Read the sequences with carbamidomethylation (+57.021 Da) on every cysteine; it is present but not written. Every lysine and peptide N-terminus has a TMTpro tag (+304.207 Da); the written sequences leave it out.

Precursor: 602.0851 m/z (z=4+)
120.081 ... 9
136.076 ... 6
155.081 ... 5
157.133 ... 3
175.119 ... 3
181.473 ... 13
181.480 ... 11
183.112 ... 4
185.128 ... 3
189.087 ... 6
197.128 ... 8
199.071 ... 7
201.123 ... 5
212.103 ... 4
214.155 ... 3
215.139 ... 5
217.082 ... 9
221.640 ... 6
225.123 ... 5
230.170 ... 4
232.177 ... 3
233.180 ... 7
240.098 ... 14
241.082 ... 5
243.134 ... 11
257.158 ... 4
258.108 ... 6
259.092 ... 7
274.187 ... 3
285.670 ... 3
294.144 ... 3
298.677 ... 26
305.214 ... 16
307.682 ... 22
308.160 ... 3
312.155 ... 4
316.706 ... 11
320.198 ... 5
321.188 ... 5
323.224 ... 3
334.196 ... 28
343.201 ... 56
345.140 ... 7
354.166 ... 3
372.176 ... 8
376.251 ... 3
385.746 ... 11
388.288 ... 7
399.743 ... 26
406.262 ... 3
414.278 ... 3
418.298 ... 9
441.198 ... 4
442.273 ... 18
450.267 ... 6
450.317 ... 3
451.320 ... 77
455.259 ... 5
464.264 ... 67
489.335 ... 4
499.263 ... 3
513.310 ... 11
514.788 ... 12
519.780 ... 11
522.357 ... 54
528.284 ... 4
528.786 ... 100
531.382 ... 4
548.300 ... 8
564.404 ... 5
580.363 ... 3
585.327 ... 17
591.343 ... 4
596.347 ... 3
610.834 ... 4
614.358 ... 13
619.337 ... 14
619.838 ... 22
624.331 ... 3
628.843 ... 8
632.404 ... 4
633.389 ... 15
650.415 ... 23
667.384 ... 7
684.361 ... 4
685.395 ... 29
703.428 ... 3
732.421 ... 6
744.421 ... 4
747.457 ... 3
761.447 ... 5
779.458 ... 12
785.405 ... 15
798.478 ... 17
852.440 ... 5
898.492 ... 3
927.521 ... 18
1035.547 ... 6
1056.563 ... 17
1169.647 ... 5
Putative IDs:
1) HATALEELSEQLEQAK 99%
PTMs: only the fixed ones | Matched intensity: 76% | Measured neutral mass: 2404.311 Da
Annotated peaks:
- internal AL-CO, 157.133
- internal LS-H2O, 183.112
- internal AL, 185.128
- internal SE-CO, 189.087
- internal SE-H2O, 199.071
- internal LS, 201.123
- internal LE-CO, 215.139
- internal SE, 217.082
- b1^2+, 221.640
- internal LE-H2O, 225.123
- internal EQ-H2O, 240.098
- internal EE-H2O, 241.082
- internal LE, 243.134
- b2^2+, 257.158
- internal EQ, 258.108
- internal EE, 259.092
- b3-H2O^2+, 298.677
- intact tag, 305.214
- b3^2+, 307.682
- b4-H2O^2+, 334.196
- b4^2+, 343.201
- internal SEQ, 345.140
- internal LEE-H2O, 354.166
- internal LEE, 372.176
- b5^2+, 399.743
- a1, 414.278
- b1, 442.273
- y1, 451.320
- b6-H2O^2+, 455.259
- b6^2+, 464.264
- b2, 513.310
- b7-H2O^2+, 519.780
- y2, 522.357
- b7^2+, 528.786
- b8^2+, 585.327
- b3-H2O, 596.347
- b3, 614.358
- b9-H2O^2+, 619.838
- b9^2+, 628.843
- y3-H2O, 632.404
- y3-NH3, 633.389
- y3, 650.415
- b4-H2O, 667.384
- b10-H2O^2+, 684.361
- b4, 685.395
- y4-H2O, 761.447
- y4, 779.458
- b5, 798.478
- b6, 927.521
- b7, 1056.563
- b8, 1169.647

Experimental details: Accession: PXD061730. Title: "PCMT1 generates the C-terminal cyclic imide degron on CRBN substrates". Species listed for the study: Homo sapiens and Mus musculus. Experimental condition: run type: fraction series; material: hippocampus; tmt channels: wild type and Crbn knockout mice (4 each); fraction: 10. The peptides result from digestion with trypsin. Setup: Orbitrap Eclipse, HCD.